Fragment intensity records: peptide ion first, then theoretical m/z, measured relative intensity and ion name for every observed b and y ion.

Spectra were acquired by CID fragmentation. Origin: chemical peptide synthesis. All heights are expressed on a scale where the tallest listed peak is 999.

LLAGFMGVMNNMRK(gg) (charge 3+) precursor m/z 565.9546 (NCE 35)
227.175 60 b2+
261.156 10 y1+
417.257 10 y2+
502.302 30 b5+
532.260 30 y8++
548.297 20 y3+
597.781 100 y9++
633.343 10 b6+
662.340 10 y4+
671.315 20 y10++
699.826 60 y11++
718.354 20 b13++
735.344 999 y12++
776.383 10 y5+
791.886 30 y13++

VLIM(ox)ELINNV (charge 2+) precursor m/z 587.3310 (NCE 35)
213.160 42 b2+
232.129 96 y2+
326.244 42 b3+
346.172 414 y3+
459.256 393 y4+
473.279 213 b4+
572.340 138 y5+
602.322 96 b5+
701.383 128 y6+
715.406 648 b6+
828.490 999 b7+
848.418 85 y7+
942.533 191 b8+
961.502 11 y8+
1056.576 149 b9+

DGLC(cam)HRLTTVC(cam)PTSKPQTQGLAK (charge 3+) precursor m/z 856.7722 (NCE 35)
309.184 19 y6++
388.255 55 y4+
446.170 19 b4+
477.235 19 b8++
485.788 37 y9++
516.314 19 y5+
527.759 203 b9++
529.304 37 y10++
577.293 111 b10++
579.828 19 y11++
583.229 37 b5+
617.362 74 y6+
628.354 222 y12++
657.308 315 b11++
705.834 37 b12++
708.369 259 y13++
739.330 111 b6+
745.420 55 y7+
756.358 148 b13++
757.903 55 y14++
799.874 185 b14++
808.427 240 y15++
842.473 999 y8+
863.922 37 b15++
912.448 37 b16++
915.493 74 y17++
953.462 111 b8+
970.568 130 y9+
976.477 111 b17++
993.544 74 y18++
1027.001 19 b18++
1054.510 55 b9+
1057.600 167 y10+
1062.073 92 y19++
1091.031 74 b19++
1119.541 74 b20++
1142.089 74 y20++
1153.578 425 b10+
1158.648 74 y11+
1176.083 203 b21++
1198.630 74 y21++
1211.602 240 b22++
1227.141 19 y22++
1255.700 370 y12+
1313.609 148 b11+
1415.731 92 y13+

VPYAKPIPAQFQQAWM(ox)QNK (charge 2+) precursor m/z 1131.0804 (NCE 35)
360.192 29 b3+
431.229 171 b4+
536.250 57 y4+
559.324 371 b5+
722.329 86 y5+
746.854 29 y12++
769.461 628 b7+
770.420 171 b14++
793.366 57 y6+
851.922 29 y14++
915.970 228 y15++
921.425 86 y7+
936.977 57 b16++
937.551 86 b9+
951.488 143 y16++
1001.006 86 b17++
1033.020 143 y17++
1049.483 143 y8+
1058.028 86 b18++
1065.609 114 b10+
1081.546 200 y18++
1196.552 86 y9+
1212.678 57 b11+
1324.610 57 y10+
1340.736 57 b12+
1468.795 86 b13+
1492.700 799 y12+
1539.832 143 b14+
1605.784 29 y13+
1702.837 999 y14+
1725.911 114 b15+
1830.932 29 y15+
1872.947 57 b16+

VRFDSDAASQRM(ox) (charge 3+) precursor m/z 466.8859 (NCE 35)
166.053 62 y1+
225.610 16 y3++
256.177 16 b2+
269.126 312 y4++
304.645 265 y5++
322.154 156 y2+
340.163 78 y6++
360.669 125 b6++
396.188 500 b7++
431.706 999 b8++
450.213 297 y3+
475.222 187 b9++
518.272 62 b4+
537.245 937 y4+
539.252 203 b10++
605.304 47 b5+
608.282 265 y5+
617.302 172 b11++
720.331 312 b6+
791.368 297 b7+
862.405 109 b8+

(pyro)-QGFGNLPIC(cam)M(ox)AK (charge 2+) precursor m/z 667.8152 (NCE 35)
316.129 20 b3+
365.185 40 y3+
373.151 20 b4+
481.744 10 y8++
487.194 190 b5+
510.254 50 y9++
525.216 180 y4+
583.788 50 y10++
600.278 919 b6+
638.300 20 y5+
735.353 999 y6+
810.414 60 b8+
848.437 170 y7+
962.480 10 y8+
970.445 10 b9+
1188.518 40 b11+

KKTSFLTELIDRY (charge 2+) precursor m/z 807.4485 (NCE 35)
257.197 30 b2+
338.182 270 y2+
353.218 20 b6++
358.245 40 b3+
445.277 10 b4+
453.209 120 y3+
455.237 20 y7++
468.263 20 b8++
511.779 80 y8++
524.805 20 b9++
566.293 160 y4+
581.348 40 b10++
592.345 100 b5+
628.830 110 y10++
679.377 250 y5+
705.429 190 b6+
716.912 999 b12++
743.401 909 y12++
909.468 380 y7+
935.520 160 b8+
1022.552 330 y8+
1048.604 90 b9+
1161.688 70 b10+
1169.620 160 y9+
1256.652 340 y10+
1276.715 170 b11+
1357.700 579 y11+
1432.816 30 b12+
1485.795 40 y12+

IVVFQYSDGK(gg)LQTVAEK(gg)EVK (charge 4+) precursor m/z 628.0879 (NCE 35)
213.160 70 b2+
246.181 10 y2+
312.228 20 b3+
375.224 30 y3+
409.224 10 y6++
458.759 10 y7++
509.282 10 y8++
519.958 20 y12+++
558.300 10 y13+++
587.355 30 b5+
617.362 30 y4+
641.665 20 y15+++
682.864 10 b11++
684.352 30 y16+++
712.376 10 b17+++
733.374 290 y17+++
746.404 50 y5+
750.419 10 b6+
750.923 20 y11++
755.390 20 b18+++
766.397 999 y18+++
779.433 30 y12++
788.413 40 b19+++
797.417 20 b13++
799.420 140 y19+++
817.441 90 y6+
837.451 30 b7+
880.463 60 y14++
916.510 10 y7+
961.995 100 y15++
1017.557 50 y8+
1026.024 50 y16++

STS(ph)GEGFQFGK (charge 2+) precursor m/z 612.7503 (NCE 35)
189.087 110 b2+
204.134 140 y2+
313.668 10 y5++
342.179 20 y6++
351.203 460 y3+
356.085 140 b3+
406.701 30 y7++
413.107 30 b4+
479.261 300 y4+
518.710 400 y9++
542.149 490 b5+
569.234 200 y10++
599.171 100 b6+
626.330 140 y5+
683.351 999 y6+
746.239 80 b7+
812.394 120 y7+
869.415 290 y8+
874.298 80 b8+
1021.366 70 b9+
1036.414 320 y9+
1078.388 80 b10+

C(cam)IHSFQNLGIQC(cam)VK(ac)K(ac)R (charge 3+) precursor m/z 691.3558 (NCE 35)
258.169 20 y3++
307.703 30 y4++
345.224 340 y2+
387.174 10 b6++
387.718 170 y5++
411.181 20 b3+
444.195 80 b7++
451.747 480 y6++
498.213 30 b4+
500.737 140 b8++
508.289 160 y7++
515.330 809 y3+
529.248 350 b9++
536.800 240 y8++
585.790 859 b10++
593.342 150 y9++
614.398 420 y4+
645.281 40 b5+
650.364 480 y10++
714.393 40 y11++
729.834 340 b12++
773.340 80 b6+
774.429 929 y5+
779.369 490 b13++
787.927 10 y12++
831.443 20 y13++
864.421 569 b14++
887.383 150 b7+
899.973 40 y14++
902.488 879 y6+
949.474 999 b15++
1000.467 230 b8+
1015.572 60 y7+
1057.488 310 b9+
1072.593 250 y8+
1170.572 310 b10+
1185.677 10 y9+
1298.631 70 b11+
1299.720 50 y10+
1458.662 10 b12+
1574.847 10 y12+